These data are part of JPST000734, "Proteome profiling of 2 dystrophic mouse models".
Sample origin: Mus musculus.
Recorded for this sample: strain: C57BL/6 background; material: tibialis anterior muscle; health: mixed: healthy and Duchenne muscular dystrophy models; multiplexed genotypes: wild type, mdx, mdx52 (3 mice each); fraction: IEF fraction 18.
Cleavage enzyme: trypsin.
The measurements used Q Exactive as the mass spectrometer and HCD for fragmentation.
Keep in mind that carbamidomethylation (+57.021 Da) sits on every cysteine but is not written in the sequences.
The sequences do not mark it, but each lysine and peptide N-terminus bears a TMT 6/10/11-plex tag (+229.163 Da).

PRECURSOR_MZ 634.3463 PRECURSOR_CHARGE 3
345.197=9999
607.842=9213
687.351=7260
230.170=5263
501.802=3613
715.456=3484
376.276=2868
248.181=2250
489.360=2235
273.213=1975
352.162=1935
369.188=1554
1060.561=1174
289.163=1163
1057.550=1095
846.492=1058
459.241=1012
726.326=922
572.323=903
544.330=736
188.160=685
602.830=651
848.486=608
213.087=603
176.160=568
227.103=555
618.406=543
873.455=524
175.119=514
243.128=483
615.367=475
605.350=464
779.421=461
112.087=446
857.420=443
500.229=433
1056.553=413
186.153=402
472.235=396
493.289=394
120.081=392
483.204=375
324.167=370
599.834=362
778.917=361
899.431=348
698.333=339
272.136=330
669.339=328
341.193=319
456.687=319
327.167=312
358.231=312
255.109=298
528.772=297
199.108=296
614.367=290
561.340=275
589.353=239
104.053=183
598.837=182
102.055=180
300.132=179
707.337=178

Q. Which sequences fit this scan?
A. N(+0.98)NLDPDRMPEIK
Posterior probability: 99%

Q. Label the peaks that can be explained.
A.
  102.055 immonium E
  104.053 immonium M
  112.087 immonium R-NH3
  199.108 int. PE-CO
  213.087 int. DP
  227.103 int. PE
  230.170 intact tag
  272.136 int. DR
  345.197 b1
  358.231 y4++
  369.188 int. PDR
  376.276 y1
  459.241 b2
  489.360 y2
  493.289 y6-NH3++
  500.229 int. PDRM
  501.802 y6++
  544.330 a3
  572.323 b3
  598.837 y8-H2O++
  607.842 y8++
  618.406 y3
  669.339 b4-H2O
  687.351 b4
  715.456 y4
  726.326 int. PDRMPE
  778.917 y11++
  779.421 y11++ 13C
  846.492 y5
  899.431 b6

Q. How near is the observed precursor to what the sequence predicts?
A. Computed m/z 634.3449, giving +2.1 ppm error.